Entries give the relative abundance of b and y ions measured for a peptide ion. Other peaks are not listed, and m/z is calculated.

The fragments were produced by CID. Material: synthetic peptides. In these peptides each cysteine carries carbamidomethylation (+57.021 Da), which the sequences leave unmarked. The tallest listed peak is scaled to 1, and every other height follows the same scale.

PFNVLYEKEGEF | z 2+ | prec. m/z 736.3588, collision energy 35
* 369.669[0.02] y6²⁺
* 451.201[0.01] y7²⁺
* 458.240[0.43] b4
* 481.193[0.02] y4
* 496.266[0.01] b8²⁺
* 507.743[0.01] y8²⁺
* 560.787[0.02] b9²⁺
* 571.324[0.32] b5
* 609.288[0.25] y5
* 614.298[0.01] y10²⁺
* 687.832[0.01] y11²⁺
* 734.387[0.03] b6
* 738.330[0.14] y6
* 863.430[0.18] b7
* 901.394[1.00] y7
* 991.525[0.06] b8
* 1014.478[0.81] y8
* 1113.546[0.14] y9
* 1120.567[0.08] b9
* 1177.589[0.05] b10
* 1227.589[0.23] y10
* 1306.631[0.09] b11
* 1374.658[0.03] y11

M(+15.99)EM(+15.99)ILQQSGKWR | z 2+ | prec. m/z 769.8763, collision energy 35
* 277.085[0.06] b2
* 361.198[0.27] y2
* 381.206[0.02] y6²⁺
* 424.121[0.23] b3
* 445.236[0.04] y7²⁺
* 489.293[0.11] y3
* 537.205[0.20] b4
* 546.315[0.28] y4
* 558.320[0.06] y9²⁺
* 631.837[0.45] y10²⁺
* 633.347[0.47] y5
* 650.289[0.16] b5
* 682.820[0.04] b11²⁺
* 696.359[0.15] y11²⁺
* 761.405[1.00] y6
* 778.347[0.07] b6
* 889.464[0.80] y7
* 906.406[0.11] b7
* 993.438[0.06] b8
* 1002.548[0.65] y8
* 1050.459[0.03] b9
* 1115.632[0.21] y9
* 1178.554[0.10] b10
* 1262.667[0.06] y10
* 1364.634[0.10] b11
* 1391.710[0.02] y11

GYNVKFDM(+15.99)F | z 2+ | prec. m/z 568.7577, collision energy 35
* 166.086[0.18] y1
* 221.092[0.21] b2
* 313.122[0.22] y2
* 335.135[0.49] b3
* 352.160[0.01] y5²⁺
* 355.187[0.01] b6²⁺
* 401.694[0.01] y6²⁺
* 412.701[0.03] b7²⁺
* 428.149[0.12] y3
* 434.203[0.85] b4
* 458.715[0.25] y7²⁺
* 486.218[0.65] b8²⁺
* 540.247[0.09] y8²⁺
* 562.298[0.01] b5
* 575.217[0.11] y4
* 703.312[0.86] y5
* 709.367[0.12] b6
* 802.380[0.39] y6
* 824.394[0.27] b7
* 916.423[0.62] y7
* 971.429[1.00] b8

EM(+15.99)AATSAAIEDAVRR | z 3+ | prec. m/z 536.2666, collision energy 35
* 166.114[0.01] y2²⁺
* 175.119[0.02] y1
* 215.648[0.01] y3²⁺
* 251.166[0.01] y4²⁺
* 277.085[0.03] b2
* 331.220[0.04] y2
* 348.122[0.01] b3
* 373.201[0.06] y6²⁺
* 429.743[0.03] y7²⁺
* 465.262[0.05] y8²⁺
* 500.780[0.07] y9²⁺
* 501.326[0.04] y4
* 520.207[0.01] b5
* 544.296[0.38] y10²⁺
* 594.820[1.00] y11²⁺
* 630.339[0.43] y12²⁺
* 665.857[0.42] y13²⁺
* 678.276[0.01] b7
* 716.840[0.03] b14²⁺
* 739.375[0.02] y14²⁺
* 745.395[0.03] y6
* 749.313[0.01] b8
* 858.479[0.01] y7
* 862.398[0.01] b9
* 929.516[0.01] y8
* 991.440[0.01] b10
* 1000.553[0.01] y9
* 1188.633[0.01] y11
* 1259.670[0.01] y12

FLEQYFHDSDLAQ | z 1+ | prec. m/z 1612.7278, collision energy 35
* 518.261[0.01] b4
* 648.284[0.01] y6
* 681.324[0.01] b5
* 785.342[0.14] y7
* 828.393[0.02] b6
* 932.411[0.06] y8
* 965.452[0.15] b7
* 1080.479[0.24] b8
* 1095.474[0.04] y9
* 1167.510[0.09] b9
* 1223.533[0.03] y10
* 1282.537[0.47] b10
* 1352.575[0.05] y11
* 1395.622[0.51] b11
* 1465.659[0.01] y12
* 1466.659[1.00] b12

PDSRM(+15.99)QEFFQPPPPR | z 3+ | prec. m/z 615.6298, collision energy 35
* 175.119[0.01] y1
* 185.116[0.01] y3²⁺
* 213.087[0.02] b2
* 233.642[0.03] y4²⁺
* 272.172[0.02] y2
* 282.169[0.20] y5²⁺
* 300.119[0.01] b3
* 302.131[0.01] b5²⁺
* 346.198[0.01] y6²⁺
* 366.161[0.01] b6²⁺
* 369.224[0.05] y3
* 419.732[0.01] y7²⁺
* 430.682[0.05] b7²⁺
* 456.220[0.02] b4
* 466.277[0.17] y4
* 493.266[0.01] y8²⁺
* 504.216[0.11] b8²⁺
* 557.788[0.04] y9²⁺
* 563.330[1.00] y5
* 577.750[0.10] b9²⁺
* 641.780[0.86] b10²⁺
* 690.306[0.15] b11²⁺
* 691.389[0.09] y6
* 695.335[0.01] y11²⁺
* 731.314[0.03] b6
* 773.385[0.01] y12²⁺
* 787.359[0.01] b13²⁺
* 816.901[0.02] y13²⁺
* 835.885[0.01] b14²⁺
* 838.457[0.05] y7
* 860.357[0.05] b7
* 874.415[0.01] y14²⁺
* 985.525[0.02] y8
* 1007.425[0.05] b8
* 1114.568[0.01] y9
* 1154.494[0.05] b9
* 1282.552[0.08] b10

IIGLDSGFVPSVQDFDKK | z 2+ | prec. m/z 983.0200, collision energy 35
* 275.208[0.01] y2
* 284.197[0.01] b3
* 390.235[0.01] y3
* 397.281[0.01] b4
* 512.308[0.04] b5
* 532.275[0.01] y9²⁺
* 537.303[0.05] y4
* 599.340[0.01] b6
* 652.330[0.03] y5
* 655.343[0.01] y11²⁺
* 656.361[0.03] b7
* 683.854[0.01] y12²⁺
* 727.370[0.05] y13²⁺
* 780.389[0.05] y6
* 803.430[0.05] b8
* 841.425[0.03] y15²⁺
* 869.936[0.22] y16²⁺
* 879.457[0.02] y7
* 902.498[0.15] b9
* 909.967[0.01] b17²⁺
* 926.478[0.05] y17²⁺
* 966.489[0.04] y8
* 999.551[0.01] b10
* 1063.542[1.00] y9
* 1086.583[0.01] b11
* 1162.610[0.19] y10
* 1185.651[0.02] b12
* 1309.679[0.07] y11
* 1313.710[0.01] b13
* 1366.700[0.08] y12
* 1428.737[0.02] b14
* 1453.732[0.12] y13
* 1568.759[0.06] y14
* 1575.805[0.01] b15
* 1681.843[0.01] y15
* 1690.832[0.04] b16
* 1738.865[0.02] y16
* 1818.927[0.01] b17

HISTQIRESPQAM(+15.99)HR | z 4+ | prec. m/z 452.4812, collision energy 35
* 156.593[0.05] y2²⁺
* 169.595[0.01] b3²⁺
* 175.119[0.10] y1
* 177.422[0.01] y4³⁺
* 230.110[0.04] y3²⁺
* 251.150[0.26] b2
* 252.459[0.05] y6³⁺
* 265.629[0.06] y4²⁺
* 279.496[0.01] b7³⁺
* 281.469[0.01] y7³⁺
* 284.148[0.03] b5²⁺
* 312.178[0.20] y2
* 322.510[0.02] b8³⁺
* 329.658[0.01] y5²⁺
* 338.182[0.03] b3
* 351.521[0.04] b9³⁺
* 376.517[0.01] y9³⁺
* 378.185[0.10] y6²⁺
* 383.872[0.04] b10³⁺
* 414.212[0.06] y10³⁺
* 418.741[0.06] b7²⁺
* 421.701[0.08] y7²⁺
* 439.230[0.12] b4
* 456.898[0.01] y11³⁺
* 459.213[0.13] y3
* 483.262[0.10] b8²⁺
* 486.222[0.04] y8²⁺
* 490.581[0.09] y12³⁺
* 499.249[0.04] b13³⁺
* 526.778[1.00] b9²⁺
* 530.250[0.49] y4
* 557.286[0.19] y14³⁺
* 564.272[0.11] y9²⁺
* 567.289[0.07] b5
* 575.304[0.07] b10²⁺
* 620.814[0.12] y10²⁺
* 639.333[0.39] b11²⁺
* 658.309[0.04] y5
* 674.852[0.20] b12²⁺
* 680.373[0.01] b6
* 684.844[0.09] y11²⁺
* 735.368[0.03] y12²⁺
* 748.370[0.04] b13²⁺
* 755.362[0.02] y6
* 778.884[0.06] y13²⁺
* 816.899[0.01] b14²⁺
* 965.516[0.01] b8
* 971.436[0.01] y8
* 1052.548[0.01] b9